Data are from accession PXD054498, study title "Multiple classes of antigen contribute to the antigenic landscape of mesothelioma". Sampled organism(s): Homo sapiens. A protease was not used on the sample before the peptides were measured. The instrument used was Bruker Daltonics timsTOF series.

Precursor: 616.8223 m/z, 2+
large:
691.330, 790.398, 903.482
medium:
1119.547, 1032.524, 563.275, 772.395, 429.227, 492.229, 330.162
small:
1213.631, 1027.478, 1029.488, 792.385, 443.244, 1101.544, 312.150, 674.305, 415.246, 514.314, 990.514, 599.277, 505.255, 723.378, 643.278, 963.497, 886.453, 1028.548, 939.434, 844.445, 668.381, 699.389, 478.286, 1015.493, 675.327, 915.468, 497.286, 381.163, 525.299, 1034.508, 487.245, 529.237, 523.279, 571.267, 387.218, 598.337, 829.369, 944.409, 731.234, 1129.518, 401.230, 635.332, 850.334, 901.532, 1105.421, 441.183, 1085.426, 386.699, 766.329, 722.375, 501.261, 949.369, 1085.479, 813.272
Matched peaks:
492.229 → y3+ +MRW
563.275 → y4+ +A
691.330 → y5+ +Q
790.398 → y6+ +V
903.482 → y7+ +L
1032.524 → y8+ +E
1119.547 → y9+ +S
330.162 → b3+ +ISE
443.244 → b4+ +L
1028.548 → b9+
674.305 → y5-NH3+
886.453 → y7-NH3+
1015.493 → y8-NH3+
1101.544 → y9-H2O+
312.150 → b3-H2O+
415.246 → a4+
429.227 → int. SELV
487.245 → int. QAMR
Rank 1: ISELVQAMRW - secure
Formula: C55H89N15O15S
Monoisotopic mass: 1231.6383 Da
Error: -6.7 ppm
Explained intensity: 73%
Backbone bonds with an ion: 8 of 9
Taxon: Homo sapiens
Residues the ladder does not order: M8-R9